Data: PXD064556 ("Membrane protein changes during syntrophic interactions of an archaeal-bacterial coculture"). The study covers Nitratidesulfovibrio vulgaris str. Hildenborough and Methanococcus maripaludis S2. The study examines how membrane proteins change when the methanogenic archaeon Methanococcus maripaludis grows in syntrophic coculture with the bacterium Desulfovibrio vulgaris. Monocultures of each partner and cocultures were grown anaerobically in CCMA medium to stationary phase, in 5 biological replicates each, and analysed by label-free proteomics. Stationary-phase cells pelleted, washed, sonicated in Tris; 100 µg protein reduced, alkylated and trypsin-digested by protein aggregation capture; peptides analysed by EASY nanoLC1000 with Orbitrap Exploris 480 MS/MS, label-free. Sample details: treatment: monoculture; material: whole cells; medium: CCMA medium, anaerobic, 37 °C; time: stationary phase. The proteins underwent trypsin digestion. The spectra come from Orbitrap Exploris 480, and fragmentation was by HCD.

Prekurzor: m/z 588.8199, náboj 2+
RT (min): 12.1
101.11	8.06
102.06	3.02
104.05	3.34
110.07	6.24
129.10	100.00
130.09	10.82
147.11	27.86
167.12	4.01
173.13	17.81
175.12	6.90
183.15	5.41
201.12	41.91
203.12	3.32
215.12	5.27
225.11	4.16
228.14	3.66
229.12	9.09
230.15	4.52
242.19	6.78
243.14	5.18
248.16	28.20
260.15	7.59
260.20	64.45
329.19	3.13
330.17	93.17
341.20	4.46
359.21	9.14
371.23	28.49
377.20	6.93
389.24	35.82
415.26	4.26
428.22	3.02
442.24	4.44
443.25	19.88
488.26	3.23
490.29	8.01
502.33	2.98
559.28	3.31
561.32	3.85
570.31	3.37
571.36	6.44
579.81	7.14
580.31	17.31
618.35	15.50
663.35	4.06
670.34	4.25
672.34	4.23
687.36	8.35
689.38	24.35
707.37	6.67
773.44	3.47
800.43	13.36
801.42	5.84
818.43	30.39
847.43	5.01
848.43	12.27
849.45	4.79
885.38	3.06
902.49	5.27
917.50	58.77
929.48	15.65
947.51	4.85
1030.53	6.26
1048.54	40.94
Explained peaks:
y1 +K: 147.11
y2 +T: 248.16
y3 +E: 377.20
y4 +L: 490.29
y5 +A: 561.32
y6 +G: 618.35
y7 +A: 689.38
y8 +E: 818.43
y9 +V: 917.50
y10 +M: 1048.54
b2 +KM: 260.15
b3 +V: 359.21
b4 +E: 488.26
b7 +AGA: 687.36
b8 +L: 800.43
b9 +E: 929.48
b10 +T: 1030.53
y1-H2O: 129.10
y1-NH3: 130.09
y2-H2O: 230.15
b3-H2O: 341.20
a1: 101.11
p-H2O 2+: 579.81
p-NH3 2+: 580.31
int(VE-CO): 201.12
int(VE): 229.12
int(LE): 243.14
immonium E: 102.06
immonium M: 104.05
Candidates:
  KMVEAGALETK (prob. 50%)
  KMVEAGAIETK (prob. 50%)